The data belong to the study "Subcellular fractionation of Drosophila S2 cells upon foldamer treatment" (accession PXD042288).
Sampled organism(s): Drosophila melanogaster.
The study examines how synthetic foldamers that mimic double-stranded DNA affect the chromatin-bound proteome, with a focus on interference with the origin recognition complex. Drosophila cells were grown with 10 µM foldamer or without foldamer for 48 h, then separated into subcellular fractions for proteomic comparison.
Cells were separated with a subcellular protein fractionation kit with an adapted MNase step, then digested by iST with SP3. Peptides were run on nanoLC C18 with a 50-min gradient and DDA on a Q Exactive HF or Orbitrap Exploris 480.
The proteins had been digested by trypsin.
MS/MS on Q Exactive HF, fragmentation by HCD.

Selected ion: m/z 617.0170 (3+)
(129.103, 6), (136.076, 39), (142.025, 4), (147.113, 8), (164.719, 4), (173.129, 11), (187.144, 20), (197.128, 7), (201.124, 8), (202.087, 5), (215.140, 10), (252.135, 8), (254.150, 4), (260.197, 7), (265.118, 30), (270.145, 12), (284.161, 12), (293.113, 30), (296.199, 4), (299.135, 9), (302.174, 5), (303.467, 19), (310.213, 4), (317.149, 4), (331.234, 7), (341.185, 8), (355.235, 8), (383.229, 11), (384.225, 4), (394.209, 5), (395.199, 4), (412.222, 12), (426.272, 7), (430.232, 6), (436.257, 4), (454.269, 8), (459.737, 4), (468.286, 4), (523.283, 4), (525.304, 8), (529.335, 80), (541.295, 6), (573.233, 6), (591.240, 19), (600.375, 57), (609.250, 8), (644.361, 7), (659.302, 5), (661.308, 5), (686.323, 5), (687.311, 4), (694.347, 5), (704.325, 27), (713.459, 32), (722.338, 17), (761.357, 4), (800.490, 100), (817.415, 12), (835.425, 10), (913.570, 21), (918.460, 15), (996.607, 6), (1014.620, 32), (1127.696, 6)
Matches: {"YESAGTLITLSLAPTAIK": "confident, 99%"}
Mods: none
Formula: C84H141N19O27
Error: +2.6 ppm
Matched intensity: 80%
Bond coverage: 12 of 17
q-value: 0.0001
Species: Drosophila melanogaster
Measured neutral mass: 1848.029 Da
Order not shown by the fragments: Y1-E2, S3-T6, P14-T15
Marked peaks: 129.103: y1-H2O; 136.076: imm. Y; 147.113: y1; 173.129: LS-CO internal; 187.144: TL-CO internal; 197.128: TL-H2O internal; 201.124: LS internal; 215.140: TL internal; 252.135: APT-H2O internal; 260.197: y2; 265.118: a2; 270.145: APT internal; 284.161: TLS-H2O internal; 293.113: b2; 302.174: TLS internal; 331.234: y3; 341.185: APTA internal; 383.229: LAPT internal; 529.335: y5; 591.240: b6-H2O; 600.375: y6; 609.250: b6; 694.347: a7; 704.325: b7-H2O; 713.459: y7; 722.338: b7; 800.490: y8; 817.415: b8-H2O; 835.425: b8; 913.570: y9; 918.460: b9-H2O; 996.607: y10-H2O; 1014.620: y10; 1127.696: y11